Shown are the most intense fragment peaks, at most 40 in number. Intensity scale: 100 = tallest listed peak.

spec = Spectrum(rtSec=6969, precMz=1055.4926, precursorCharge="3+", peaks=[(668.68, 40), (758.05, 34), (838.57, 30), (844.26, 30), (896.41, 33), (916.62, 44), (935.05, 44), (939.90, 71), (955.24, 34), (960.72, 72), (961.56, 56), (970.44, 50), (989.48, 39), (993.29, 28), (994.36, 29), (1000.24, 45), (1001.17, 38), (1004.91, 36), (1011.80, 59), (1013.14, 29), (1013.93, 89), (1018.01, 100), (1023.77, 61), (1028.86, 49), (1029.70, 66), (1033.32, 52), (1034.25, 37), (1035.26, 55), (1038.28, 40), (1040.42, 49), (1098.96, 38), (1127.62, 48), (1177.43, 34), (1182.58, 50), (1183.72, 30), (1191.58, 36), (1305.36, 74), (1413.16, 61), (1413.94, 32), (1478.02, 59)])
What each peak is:
y26(3+) 1018.01
y22(2+) 1305.36
y24(2+) 1413.16
y25(2+) 1478.02
b9 1040.42
y19(2+) 1127.62
y17(2+) 989.48
y20(2+) 1191.58
y16(2+) 896.41
b18-H2O(2+) 1013.14
Plausible peptides:
  LPESENLQEFWDN[+0.9840]LIGGVDMVTDDDRR - 45%
Precursor neutral mass: 3163.456 Da

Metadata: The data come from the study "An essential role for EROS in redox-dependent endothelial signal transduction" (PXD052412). The origin of the sample is Homo sapiens. Sample conditions: strain: HUVEC; material: cells. Proteolysis was carried out with trypsin. How were the spectra acquired? On LTQ Orbitrap Elite, using CID. Low-resolution MS/MS; allow 0.5 m/z on fragment masses.